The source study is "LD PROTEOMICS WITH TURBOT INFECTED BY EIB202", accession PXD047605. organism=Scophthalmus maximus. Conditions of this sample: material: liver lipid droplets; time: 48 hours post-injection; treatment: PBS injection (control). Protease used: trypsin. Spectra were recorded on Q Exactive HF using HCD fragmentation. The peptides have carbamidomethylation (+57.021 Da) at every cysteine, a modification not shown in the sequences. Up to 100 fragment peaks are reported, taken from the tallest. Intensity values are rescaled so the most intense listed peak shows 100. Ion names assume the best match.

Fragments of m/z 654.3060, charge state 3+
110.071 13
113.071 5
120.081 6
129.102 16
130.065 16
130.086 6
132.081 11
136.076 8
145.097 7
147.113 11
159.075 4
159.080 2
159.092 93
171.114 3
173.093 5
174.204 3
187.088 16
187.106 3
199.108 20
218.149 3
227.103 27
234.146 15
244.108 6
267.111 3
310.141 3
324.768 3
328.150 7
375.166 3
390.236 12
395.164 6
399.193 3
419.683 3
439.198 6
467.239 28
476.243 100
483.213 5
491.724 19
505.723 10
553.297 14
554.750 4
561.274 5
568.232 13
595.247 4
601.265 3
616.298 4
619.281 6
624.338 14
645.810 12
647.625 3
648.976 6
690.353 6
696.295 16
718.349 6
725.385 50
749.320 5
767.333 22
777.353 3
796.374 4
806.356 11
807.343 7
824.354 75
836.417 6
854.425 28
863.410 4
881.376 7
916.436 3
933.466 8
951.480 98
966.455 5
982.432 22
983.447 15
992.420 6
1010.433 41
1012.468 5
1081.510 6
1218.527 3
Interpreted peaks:
- y1, 147.113
- y2, 234.146
- y4, 390.236
- y5, 553.297
- y6, 624.338
- y7, 725.385
- y8, 854.425
- y9, 951.480
- y9^2, 476.243
- b2, 173.093
- b4, 439.198
- b5, 568.232
- b6, 696.295
- b7, 767.333
- b8, 824.354
- b9, 1010.433
- b9^2, 505.723
- y1-H2O, 129.102
- y1-NH3, 130.086
- y4-NH3^2, 187.106
- y8-H2O, 836.417
- y9-H2O, 933.466
- y9-H2O^2, 467.239
- b7-H2O, 749.320
- b7-H2O^2, 375.166
- b9-H2O, 992.420
- b11-H2O, 1218.527
- a2, 145.097
- int PE-CO, 199.108
- int PE, 227.103
- int GW, 244.108
- int EH, 267.111
- int PET-H2O, 310.141
- int PET, 328.150
- immonium H, 110.071
- immonium Y, 136.076
- immonium W, 159.092
Sequence: TAEHEQAGWPETAYGVSK
Certainty: 99%
Calculated monoisotopic mass: 1959.8963 Da
Share of listed intensity explained: 76%
Precursor neutral mass: 1959.896 Da